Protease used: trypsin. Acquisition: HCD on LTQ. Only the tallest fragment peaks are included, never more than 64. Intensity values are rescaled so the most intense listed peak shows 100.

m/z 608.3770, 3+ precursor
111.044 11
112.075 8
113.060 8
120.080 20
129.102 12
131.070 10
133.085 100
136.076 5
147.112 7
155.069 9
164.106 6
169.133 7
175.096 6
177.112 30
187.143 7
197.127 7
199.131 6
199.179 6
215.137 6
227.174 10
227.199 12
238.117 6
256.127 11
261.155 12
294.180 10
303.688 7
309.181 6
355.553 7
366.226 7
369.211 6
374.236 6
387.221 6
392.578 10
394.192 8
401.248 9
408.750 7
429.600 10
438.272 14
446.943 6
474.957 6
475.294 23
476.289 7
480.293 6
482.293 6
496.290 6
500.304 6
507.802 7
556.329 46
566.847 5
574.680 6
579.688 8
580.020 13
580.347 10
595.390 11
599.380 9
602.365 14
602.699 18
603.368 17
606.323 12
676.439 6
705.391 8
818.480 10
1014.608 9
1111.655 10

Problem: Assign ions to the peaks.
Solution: y1 +K = 147.112, y2 +N = 261.155, y3 +I = 374.236, y5 +TM = 606.323, y6 +V = 705.391, y7 +L = 818.480, y9 +PV = 1014.608, y9^2+ = 507.802, y10 +P = 1111.655, y10^2+ = 556.329, b4 = 387.221, b5 +I = 500.304, y1-H2O = 129.102, b3-H2O = 256.127, b4-H2O = 369.211, b5-H2O = 482.293, p-H2O^3+ = 602.365, p-NH3^3+ = 602.699, int(VPP) = 294.180

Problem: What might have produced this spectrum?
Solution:
* ATTLILVPPVLVTMINK (0.99)